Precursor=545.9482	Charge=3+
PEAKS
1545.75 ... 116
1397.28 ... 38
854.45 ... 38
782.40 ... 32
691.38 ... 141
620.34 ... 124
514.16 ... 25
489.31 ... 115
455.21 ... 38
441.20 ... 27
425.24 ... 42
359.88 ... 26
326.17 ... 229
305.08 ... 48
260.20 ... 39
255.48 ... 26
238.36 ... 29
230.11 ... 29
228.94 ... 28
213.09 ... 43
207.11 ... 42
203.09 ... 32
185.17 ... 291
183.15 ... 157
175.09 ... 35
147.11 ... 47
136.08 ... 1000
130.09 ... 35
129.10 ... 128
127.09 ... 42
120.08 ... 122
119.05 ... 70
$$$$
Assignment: LVDPIDEYAMTQLK (0.99)
Mods: none; Molecular formula: C73H118N16O24S; Calculated mass: 1634.8226 Da; Intensity explained: 75%; Cleavages seen: 7 of 13; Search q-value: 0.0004; Source protein: Histidine kinase/HSP90-like ATPase domain-containing protein (SMACR_04445, A0A8S8ZWW4); Species: Sordaria macrospora; Termini: one end was not made by the enzyme; Order not shown by the fragments: L1-P4, I5-E7, T11-Q12
Fragment annotation: 136.08: immonium Y, 185.17: a2, 326.17: int DPI, 691.38: y6, 129.10: y1-H2O, 620.34: y5, 489.31: y4, 147.11: y1, 213.09: int DP, 425.24: b4, 260.20: y2, 854.45: y7, 130.09: y1-NH3, 175.09: int AM-CO, 203.09: int AM, 782.40: b7, 230.11: int TQ, 441.20: int DPID

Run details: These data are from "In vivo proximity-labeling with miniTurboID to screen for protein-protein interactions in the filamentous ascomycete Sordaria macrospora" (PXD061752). The sample material stems from Sordaria macrospora. The sample: material: mycelium, biotin affinity-enriched proteins; medium: Biomalt maize medium. The sample was digested using trypsin. The measurements were made on Q Exactive HF. Multiply charged fragments may be listed at their singly charged m/z, since the data were charge-deconvoluted.